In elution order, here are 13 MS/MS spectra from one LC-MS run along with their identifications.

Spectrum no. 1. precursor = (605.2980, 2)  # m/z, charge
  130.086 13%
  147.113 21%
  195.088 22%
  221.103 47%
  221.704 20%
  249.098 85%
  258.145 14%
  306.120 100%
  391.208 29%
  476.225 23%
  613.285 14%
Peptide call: (-17.03)-QHGLGHGHQQK (0.99)
What each peak is:
b3: 306.120
b2: 249.098
a2: 221.103
b5: 476.225
int. HG: 195.088
y1: 147.113
y2-NH3: 258.145
b6: 613.285
y1-NH3: 130.086

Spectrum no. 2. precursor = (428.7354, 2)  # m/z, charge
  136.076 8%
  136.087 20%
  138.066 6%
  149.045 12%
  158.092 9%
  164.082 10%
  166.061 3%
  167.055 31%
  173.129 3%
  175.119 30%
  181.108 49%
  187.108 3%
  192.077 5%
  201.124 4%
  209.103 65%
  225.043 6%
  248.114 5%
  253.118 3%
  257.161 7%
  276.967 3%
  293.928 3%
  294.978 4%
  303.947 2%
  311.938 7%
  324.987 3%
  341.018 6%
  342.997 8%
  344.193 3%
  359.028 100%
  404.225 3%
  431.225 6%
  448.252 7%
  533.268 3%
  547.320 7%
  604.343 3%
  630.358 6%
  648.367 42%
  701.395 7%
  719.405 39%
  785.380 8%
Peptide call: HATVSSVR (0.99)
What each peak is:
b2: 209.103
a2: 181.108
y6: 648.367
y7: 719.405
y1: 175.119
y1-NH3: 158.092
y2-NH3: 257.161
y4: 448.252
y5: 547.320
y7-H2O: 701.395
y6-H2O: 630.358
y4-NH3: 431.225
int. TV: 201.124
int. TV-CO: 173.129
int. VS: 187.108
y3-NH3: 344.193

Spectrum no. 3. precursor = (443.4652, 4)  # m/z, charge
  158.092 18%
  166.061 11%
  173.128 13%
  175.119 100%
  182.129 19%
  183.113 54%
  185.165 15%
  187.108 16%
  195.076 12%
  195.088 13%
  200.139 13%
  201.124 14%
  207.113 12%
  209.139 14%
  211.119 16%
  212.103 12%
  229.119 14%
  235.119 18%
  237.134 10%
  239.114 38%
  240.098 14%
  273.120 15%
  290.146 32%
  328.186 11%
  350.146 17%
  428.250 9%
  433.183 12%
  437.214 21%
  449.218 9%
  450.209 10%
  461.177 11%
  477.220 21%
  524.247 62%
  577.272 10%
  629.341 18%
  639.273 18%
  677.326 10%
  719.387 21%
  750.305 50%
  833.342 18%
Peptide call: APVPTGEVYFADSFDR (0.90)
What each peak is:
y1: 175.119
y4: 524.247
y2: 290.146
y3: 437.214
y5: 639.273
y1-NH3: 158.092
y2-NH3: 273.120

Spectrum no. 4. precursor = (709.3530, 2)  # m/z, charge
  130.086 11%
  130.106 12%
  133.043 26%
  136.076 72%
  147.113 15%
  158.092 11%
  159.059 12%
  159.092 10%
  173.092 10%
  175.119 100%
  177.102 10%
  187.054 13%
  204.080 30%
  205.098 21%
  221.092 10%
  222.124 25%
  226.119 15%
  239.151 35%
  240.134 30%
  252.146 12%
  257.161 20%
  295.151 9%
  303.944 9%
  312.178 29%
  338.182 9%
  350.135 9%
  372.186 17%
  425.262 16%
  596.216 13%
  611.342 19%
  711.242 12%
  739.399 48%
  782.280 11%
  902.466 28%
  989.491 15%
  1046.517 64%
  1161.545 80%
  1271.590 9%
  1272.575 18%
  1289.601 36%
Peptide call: KQDGSYGAWLHR (0.99)
What each peak is:
y1: 175.119
y10: 1161.545
imm Y: 136.076
y9: 1046.517
y6: 739.399
y11: 1289.601
b2-H2O: 239.151
b2-NH3: 240.134
y2: 312.178
y7: 902.466
b2: 257.161
y4: 611.342
y11-NH3: 1272.575
b3: 372.186
y3: 425.262
y8: 989.491
y1-NH3: 158.092
imm W: 159.092
int. YG: 221.092
y11-H2O: 1271.590
y2-NH3: 295.151

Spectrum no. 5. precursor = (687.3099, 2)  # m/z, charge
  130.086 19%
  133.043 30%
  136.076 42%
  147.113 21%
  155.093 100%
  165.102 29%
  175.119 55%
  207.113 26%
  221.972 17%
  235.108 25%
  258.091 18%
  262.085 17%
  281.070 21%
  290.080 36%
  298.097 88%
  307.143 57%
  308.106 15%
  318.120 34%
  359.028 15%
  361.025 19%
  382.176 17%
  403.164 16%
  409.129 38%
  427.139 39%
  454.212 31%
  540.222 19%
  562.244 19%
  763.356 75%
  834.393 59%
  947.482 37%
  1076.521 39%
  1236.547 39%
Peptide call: HC(+57.02)EIAPSPC(+57.02)FR (0.99)
What each peak is:
b2: 298.097
y6: 763.356
y7: 834.393
y1: 175.119
y10: 1236.547
b3: 427.139
y9: 1076.521
b3-H2O: 409.129
y8: 947.482
int. C(+57.02)E: 290.080
imm C(cam): 133.043
b4: 540.222
y4-NH3: 562.244
int. PC(+57.02): 258.091
int. C(+57.02)E-CO: 262.085
int. C(+57.02)EI: 403.164
int. C(+57.02)F: 308.106

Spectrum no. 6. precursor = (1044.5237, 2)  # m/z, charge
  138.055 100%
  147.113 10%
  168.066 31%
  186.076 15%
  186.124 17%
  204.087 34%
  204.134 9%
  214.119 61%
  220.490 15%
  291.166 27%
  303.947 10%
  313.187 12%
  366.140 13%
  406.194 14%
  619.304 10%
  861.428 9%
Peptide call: VNVQAGAC(+57.02)EGKLELNVDSGK (0.90)
What each peak is:
b2: 214.119
y3: 291.166
a2: 186.124
y4: 406.194
b3: 313.187
y6: 619.304
y1: 147.113
y8: 861.428
y2: 204.134

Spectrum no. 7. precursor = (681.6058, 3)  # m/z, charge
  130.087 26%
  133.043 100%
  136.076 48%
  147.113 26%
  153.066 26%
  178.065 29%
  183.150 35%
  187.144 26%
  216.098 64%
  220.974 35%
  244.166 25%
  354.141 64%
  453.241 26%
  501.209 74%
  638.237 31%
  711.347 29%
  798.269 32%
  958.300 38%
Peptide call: DTHFPIC(+57.02)TLC(+57.02)C(+57.02)GC(+57.02)C(+57.02)NK (0.90)
What each peak is:
imm C(cam): 133.043
b4: 501.209
b3: 354.141
y7: 958.300
y6: 798.269
y5: 638.237
b6: 711.347
y1-NH3: 130.087
y1: 147.113

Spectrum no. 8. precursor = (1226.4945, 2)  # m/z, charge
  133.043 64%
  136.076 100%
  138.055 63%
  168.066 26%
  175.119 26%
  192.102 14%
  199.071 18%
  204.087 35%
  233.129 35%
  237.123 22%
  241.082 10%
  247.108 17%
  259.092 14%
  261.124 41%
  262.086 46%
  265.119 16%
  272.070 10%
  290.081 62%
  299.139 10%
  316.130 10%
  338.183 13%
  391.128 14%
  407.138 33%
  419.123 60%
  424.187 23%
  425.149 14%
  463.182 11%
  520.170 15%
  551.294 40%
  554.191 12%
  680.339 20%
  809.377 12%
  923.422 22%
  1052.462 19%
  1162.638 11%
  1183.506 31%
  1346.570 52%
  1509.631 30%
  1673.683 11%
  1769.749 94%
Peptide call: YTC(+57.02)EEPYYYMENEEGGVYR (0.99)
What each peak is:
imm Y: 136.076
y14: 1769.749
imm C(cam): 133.043
int. C(+57.02)E: 290.081
int. C(+57.02)EE: 419.123
y11: 1346.570
int. TC(+57.02): 262.086
int. PY: 261.124
y5: 551.294
int. PY-CO: 233.129
b3-H2O: 407.138
y10: 1183.506
y12: 1509.631
y1: 175.119
int. PYY: 424.187
y8: 923.422
a2: 237.123
y6: 680.339
y9: 1052.462
b2-H2O: 247.108
b2: 265.119
int. TC(+57.02)EE: 520.170
int. TC(+57.02)E: 391.128
int. EE: 259.092
b3: 425.149
y2: 338.183
y7: 809.377
b4: 554.191
int. EE-H2O: 241.082
int. C(+57.02)E-H2O: 272.070

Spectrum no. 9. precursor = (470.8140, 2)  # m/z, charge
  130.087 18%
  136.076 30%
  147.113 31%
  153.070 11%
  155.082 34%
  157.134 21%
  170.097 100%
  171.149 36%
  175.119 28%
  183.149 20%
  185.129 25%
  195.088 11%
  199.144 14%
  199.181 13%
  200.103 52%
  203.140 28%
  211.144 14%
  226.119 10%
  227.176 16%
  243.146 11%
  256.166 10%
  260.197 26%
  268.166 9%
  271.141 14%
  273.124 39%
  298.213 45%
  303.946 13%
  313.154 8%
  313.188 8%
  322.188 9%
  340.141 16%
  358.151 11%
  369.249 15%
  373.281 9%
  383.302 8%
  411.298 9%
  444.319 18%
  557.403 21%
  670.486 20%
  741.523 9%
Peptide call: AGAALLAILK (0.99)
What each peak is:
b3: 200.103
int. ALL: 298.213
y1: 147.113
y2: 260.197
y5: 557.403
y6: 670.486
y4: 444.319
y1-NH3: 130.087
int. AALL: 369.249
b4: 271.141
a4: 243.146
int. AAL: 256.166
y7: 741.523
y3: 373.281
int. LLAI: 411.298
int. GAAL: 313.188

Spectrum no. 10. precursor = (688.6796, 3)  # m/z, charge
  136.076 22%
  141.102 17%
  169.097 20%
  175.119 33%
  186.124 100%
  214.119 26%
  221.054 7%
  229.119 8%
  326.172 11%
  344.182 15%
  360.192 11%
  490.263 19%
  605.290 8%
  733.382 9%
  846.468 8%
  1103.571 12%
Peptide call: NVLDSEFGVEQLKDSIDR (0.90)
What each peak is:
a2: 186.124
y1: 175.119
b2: 214.119
y4: 490.263
y9: 1103.571
y6: 733.382
y5: 605.290
int. LD: 229.119
y7: 846.468

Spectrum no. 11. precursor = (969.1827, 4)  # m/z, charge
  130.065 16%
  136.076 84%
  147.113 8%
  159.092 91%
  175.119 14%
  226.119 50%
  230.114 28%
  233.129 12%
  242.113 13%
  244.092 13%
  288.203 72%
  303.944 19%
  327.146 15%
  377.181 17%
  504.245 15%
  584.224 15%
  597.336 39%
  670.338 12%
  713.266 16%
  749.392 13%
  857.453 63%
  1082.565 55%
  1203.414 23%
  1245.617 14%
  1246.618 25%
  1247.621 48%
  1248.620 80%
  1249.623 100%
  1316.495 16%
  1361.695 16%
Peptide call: HSC(+57.02)QAEC(+57.02)SNELYTEPSGYVSSLEYPQPYPPDLR (0.90)
What each peak is:
imm Y: 136.076
y2: 288.203
y7: 857.453
y9: 1082.565
int. PQ: 226.119
y5: 597.336
b10: 1203.414
b6: 713.266
b11: 1316.495
int. PSGYV: 504.245
b5: 584.224
y10: 1245.617
y1: 175.119
int. NE: 244.092
int. PSG: 242.113

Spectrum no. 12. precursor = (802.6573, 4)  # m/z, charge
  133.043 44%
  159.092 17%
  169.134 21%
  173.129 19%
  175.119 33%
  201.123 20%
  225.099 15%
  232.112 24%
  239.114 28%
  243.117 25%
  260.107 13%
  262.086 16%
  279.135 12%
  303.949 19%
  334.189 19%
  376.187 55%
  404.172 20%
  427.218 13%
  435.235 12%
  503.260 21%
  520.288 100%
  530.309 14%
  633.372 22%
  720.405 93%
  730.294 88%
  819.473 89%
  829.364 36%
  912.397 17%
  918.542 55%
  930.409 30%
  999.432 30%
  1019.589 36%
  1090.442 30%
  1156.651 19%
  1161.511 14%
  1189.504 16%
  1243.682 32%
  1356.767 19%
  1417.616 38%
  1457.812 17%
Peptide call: SC(+57.02)RPNDVTC(+57.02)VLDPVHTISHTVVSLPTFR (0.99)
What each peak is:
y4: 520.288
y6: 720.405
y7: 819.473
b6: 730.294
y8: 918.542
imm C(cam): 133.043
b12: 1417.616
y9: 1019.589
b7: 829.364
y1: 175.119
y11: 1243.682
b9: 1090.442
b8: 930.409
int. HT: 239.114
int. C(+57.02)V-CO: 232.112
y5: 633.372
y4-NH3: 503.260
int. VT: 201.123
b3: 404.172
y10: 1156.651
y12: 1356.767
int. PVH: 334.189
int. VT-CO: 173.129
y13: 1457.812
b8-H2O: 912.397
int. TC(+57.02): 262.086
b10: 1189.504
int. SH: 225.099
a10: 1161.511
int. C(+57.02)V: 260.107
int. PVHT: 435.235

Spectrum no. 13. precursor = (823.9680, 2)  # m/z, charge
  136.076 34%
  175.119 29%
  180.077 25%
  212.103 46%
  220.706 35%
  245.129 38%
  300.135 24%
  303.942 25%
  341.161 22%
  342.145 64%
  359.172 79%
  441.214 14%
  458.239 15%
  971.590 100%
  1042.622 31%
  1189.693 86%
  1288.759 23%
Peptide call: NPFVFAPTLLTVATR (0.90)
What each peak is:
y9: 971.590
y11: 1189.693
b3: 359.172
b3-NH3: 342.145
b2: 212.103
int. PF: 245.129
y10: 1042.622
y1: 175.119
y12: 1288.759
b3-H2O: 341.161
b4: 458.239
b4-NH3: 441.214

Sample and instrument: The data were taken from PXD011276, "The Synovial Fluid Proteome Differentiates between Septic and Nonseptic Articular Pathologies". The sample material stems from Equus caballus. The sample: material: synovial fluid; health: osteochondrosis; extract: ProteoMiner low-abundance protein enrichment, on-bead tryptic digest. Proteolytic enzyme: trypsin. MS instrument: Q Exactive.